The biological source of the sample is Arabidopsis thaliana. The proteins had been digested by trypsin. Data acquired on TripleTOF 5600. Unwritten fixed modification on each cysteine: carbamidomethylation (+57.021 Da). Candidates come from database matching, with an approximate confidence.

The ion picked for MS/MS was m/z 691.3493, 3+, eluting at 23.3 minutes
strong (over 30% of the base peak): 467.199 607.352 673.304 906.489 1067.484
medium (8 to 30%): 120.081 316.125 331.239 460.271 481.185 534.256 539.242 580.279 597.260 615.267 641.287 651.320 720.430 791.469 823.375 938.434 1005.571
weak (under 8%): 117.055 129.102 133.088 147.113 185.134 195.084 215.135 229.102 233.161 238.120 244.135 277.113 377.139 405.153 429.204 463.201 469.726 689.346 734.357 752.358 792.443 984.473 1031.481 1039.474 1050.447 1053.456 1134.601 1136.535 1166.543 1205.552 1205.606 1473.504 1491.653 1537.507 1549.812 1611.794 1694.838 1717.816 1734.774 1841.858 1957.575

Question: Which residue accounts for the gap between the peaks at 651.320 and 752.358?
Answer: Taking the difference yields 101.038, in agreement with threonine (T), residue mass 101.048.

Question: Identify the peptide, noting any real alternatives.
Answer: NNTHIATADEVDALFELAK, confident

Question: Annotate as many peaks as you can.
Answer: 906.489 [y8]; 1067.484 [b10]; 467.199 [b4]; 607.352 [y5]; 938.434 [b9]; 651.320 [b6]; 720.430 [y6]; 1005.571 [y9]; 580.279 [b5]; 460.271 [y4]; 791.469 [y7]; 120.081 [imm(F)]; 331.239 [y3]; 641.287 [b12^2]; 147.113 [y1]; 469.726 [b9^2]; 734.357 [b7-H2O]; 752.358 [b7]; 1039.474 [a10]; 129.102 [y1-H2O]; 1050.447 [b10-NH3]; 1134.601 [y10]; 1166.543 [b11]